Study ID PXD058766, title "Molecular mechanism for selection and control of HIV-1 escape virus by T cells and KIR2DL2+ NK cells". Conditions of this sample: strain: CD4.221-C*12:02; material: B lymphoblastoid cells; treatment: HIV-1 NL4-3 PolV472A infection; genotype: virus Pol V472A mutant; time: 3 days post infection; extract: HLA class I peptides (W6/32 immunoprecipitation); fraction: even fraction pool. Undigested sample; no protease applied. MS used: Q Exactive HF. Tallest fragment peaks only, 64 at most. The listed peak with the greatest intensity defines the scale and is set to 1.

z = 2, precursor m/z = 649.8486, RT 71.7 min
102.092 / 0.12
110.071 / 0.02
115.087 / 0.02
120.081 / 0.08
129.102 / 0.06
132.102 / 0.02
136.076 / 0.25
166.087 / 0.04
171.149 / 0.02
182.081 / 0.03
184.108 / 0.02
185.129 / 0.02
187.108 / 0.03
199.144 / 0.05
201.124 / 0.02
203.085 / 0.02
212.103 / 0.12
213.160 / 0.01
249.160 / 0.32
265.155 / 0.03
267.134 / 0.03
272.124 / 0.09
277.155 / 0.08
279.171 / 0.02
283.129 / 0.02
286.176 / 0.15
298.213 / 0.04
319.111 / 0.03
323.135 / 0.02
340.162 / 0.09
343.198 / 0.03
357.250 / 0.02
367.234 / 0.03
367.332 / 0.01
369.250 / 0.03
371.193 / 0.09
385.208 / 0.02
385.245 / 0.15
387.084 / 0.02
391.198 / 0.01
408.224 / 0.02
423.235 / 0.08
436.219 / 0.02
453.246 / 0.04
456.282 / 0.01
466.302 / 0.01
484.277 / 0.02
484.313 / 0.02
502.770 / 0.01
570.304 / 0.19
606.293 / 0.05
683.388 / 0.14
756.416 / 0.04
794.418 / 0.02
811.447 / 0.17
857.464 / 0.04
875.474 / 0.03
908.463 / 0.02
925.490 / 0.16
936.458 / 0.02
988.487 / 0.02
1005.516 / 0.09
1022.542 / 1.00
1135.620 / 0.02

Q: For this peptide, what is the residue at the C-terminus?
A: Residue: phenylalanine (F).

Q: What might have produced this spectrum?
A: YLPNQLFRTF
Certainty: high

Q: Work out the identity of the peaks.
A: {"y1": 166.09, "y2": 267.13, "y3": 423.24, "y4": 570.30, "y5": 683.39, "y6": 811.45, "y7": 925.49, "y8": 1022.54, "y9": 1135.62, "b2": 277.16, "y6-NH3": 794.42, "y7-NH3": 908.46, "y8-NH3": 1005.52, "y8-H2O^2+": 502.77, "a2": 249.16, "internal-PN-CO": 184.11, "internal-PN": 212.10, "internal-PNQ": 340.16, "internal-LPNQ": 453.25, "internal-PNQLFR": 756.42, "imm. F": 120.08, "imm. Y": 136.08}

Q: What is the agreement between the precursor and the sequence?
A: Expected m/z 649.8482; deviation +0.6 ppm.